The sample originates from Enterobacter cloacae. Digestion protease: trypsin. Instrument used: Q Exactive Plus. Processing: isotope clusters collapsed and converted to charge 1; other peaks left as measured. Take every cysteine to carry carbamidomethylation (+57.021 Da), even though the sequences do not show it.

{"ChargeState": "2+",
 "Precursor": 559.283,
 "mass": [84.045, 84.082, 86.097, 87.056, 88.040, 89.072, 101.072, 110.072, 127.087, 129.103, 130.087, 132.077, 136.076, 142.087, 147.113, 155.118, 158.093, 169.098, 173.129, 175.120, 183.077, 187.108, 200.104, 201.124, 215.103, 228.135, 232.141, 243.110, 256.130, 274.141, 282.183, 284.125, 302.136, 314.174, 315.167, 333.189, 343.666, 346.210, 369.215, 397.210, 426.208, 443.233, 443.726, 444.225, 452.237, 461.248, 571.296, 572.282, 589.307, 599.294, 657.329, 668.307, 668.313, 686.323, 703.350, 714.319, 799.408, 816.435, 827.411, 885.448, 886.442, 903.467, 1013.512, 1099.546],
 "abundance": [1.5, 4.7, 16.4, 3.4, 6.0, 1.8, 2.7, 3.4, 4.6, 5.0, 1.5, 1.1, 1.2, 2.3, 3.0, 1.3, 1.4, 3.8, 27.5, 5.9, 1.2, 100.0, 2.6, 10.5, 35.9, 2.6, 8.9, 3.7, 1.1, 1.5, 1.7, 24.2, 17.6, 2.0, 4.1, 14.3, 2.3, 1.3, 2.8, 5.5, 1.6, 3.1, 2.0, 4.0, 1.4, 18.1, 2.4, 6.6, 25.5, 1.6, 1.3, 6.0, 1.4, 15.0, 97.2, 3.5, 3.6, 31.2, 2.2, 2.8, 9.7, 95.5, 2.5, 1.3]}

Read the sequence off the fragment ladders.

A neutral mass of 1116.551 Da follows from the precursor at m/z 559.283 with charge 2+.

The y series goes from the C-terminus, and its starting value is water plus a proton (19.018):
y1 175.120: +156.102 = R
y2 232.141: +57.021 = G
y3 333.189: +101.048 = T
y4 461.248: +128.059 = Q
y5 589.307: +128.059 = Q
y6 703.350: +114.043 = N
y7 816.435: +113.085 = L/I
y8 903.467: +87.032 = S
Step from the last y ion to MH+: 214.09 = possibly D + V (order not shown)

Series: b; read from: N-terminus; start: a proton (1.007):
b2 215.103: +214.096 = possibly D + V (order not shown)
b3 302.136: +87.033 = S

These steps get as far as {214.096}SLNQQTGR, leaving the gaps open. Each L may be isoleucine.

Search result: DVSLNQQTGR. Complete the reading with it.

The gap of 214.096 is DV, calculated 214.095.
Its calculated mass is 1116.552 Da, and the precursor gives 1116.551.

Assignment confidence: very strong, 99%
Peak labels:
84.045	Q-NH3 immonium
86.097	L/I immonium
87.056	N immonium
88.040	a1+
101.072	Q immonium
158.093	y1-NH3+
173.129	internal SL-CO
175.120	y1+
187.108	a2+
201.124	internal SL
215.103	b2+
228.135	internal LN
232.141	y2+
243.110	internal NQ
274.141	a3+
284.125	b3-H2O+
302.136	b3+
315.167	internal SLN
333.189	y3+
343.666	y6-NH3++
397.210	b4-H2O+
443.233	y4-H2O+
443.726	y8-NH3++
444.225	y4-NH3+
452.237	y8++
461.248	y4+
571.296	y5-H2O+
572.282	y5-NH3+
589.307	y5+
686.323	y6-NH3+
703.350	y6+
799.408	y7-NH3+
816.435	y7+
885.448	y8-H2O+
903.467	y8+